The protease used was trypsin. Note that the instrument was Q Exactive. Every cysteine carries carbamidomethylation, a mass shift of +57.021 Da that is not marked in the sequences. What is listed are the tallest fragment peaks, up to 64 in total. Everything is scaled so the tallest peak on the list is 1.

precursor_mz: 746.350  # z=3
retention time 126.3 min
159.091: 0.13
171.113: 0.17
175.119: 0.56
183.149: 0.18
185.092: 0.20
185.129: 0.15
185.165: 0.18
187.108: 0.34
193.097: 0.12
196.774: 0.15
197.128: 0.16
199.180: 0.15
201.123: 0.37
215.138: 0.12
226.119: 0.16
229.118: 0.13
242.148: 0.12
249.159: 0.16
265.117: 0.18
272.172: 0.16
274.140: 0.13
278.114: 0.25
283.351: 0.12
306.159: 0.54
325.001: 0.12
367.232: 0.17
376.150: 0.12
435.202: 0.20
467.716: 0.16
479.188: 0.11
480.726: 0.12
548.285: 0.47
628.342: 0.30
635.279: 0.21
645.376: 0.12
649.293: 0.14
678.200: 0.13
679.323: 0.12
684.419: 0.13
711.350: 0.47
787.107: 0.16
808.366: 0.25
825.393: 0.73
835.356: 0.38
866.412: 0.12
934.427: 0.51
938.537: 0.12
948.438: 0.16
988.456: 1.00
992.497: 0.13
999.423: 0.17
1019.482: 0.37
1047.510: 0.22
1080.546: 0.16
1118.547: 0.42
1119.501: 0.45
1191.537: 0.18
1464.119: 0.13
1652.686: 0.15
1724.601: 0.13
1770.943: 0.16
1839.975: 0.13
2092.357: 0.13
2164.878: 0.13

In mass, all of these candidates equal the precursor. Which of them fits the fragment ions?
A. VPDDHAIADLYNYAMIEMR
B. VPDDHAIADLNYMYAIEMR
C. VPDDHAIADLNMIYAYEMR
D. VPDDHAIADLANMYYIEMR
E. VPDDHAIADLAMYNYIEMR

Final answer: E, VPDDHAIADLAMYNYIEMR.

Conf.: 99%
Fragment matches: 988.456 [y_7] | 825.393 [y_6] | 175.119 [y_1] | 306.159 [y_2] | 934.427 [b_9] | 548.285 [y_4] | 711.350 [y_5] | 1119.501 [y_8] | 1118.547 [b_11] | 201.123 [internal DL-CO] | 278.114 [internal YN] | 808.366 [y_6-NH3] | 1047.510 [b_10] | 635.279 [b_6] | 435.202 [y_3] | 197.128 [b_2] | 467.716 [b_9++] | 185.129 [internal AI] | 649.293 [internal PDDHAI] | 229.118 [internal DL]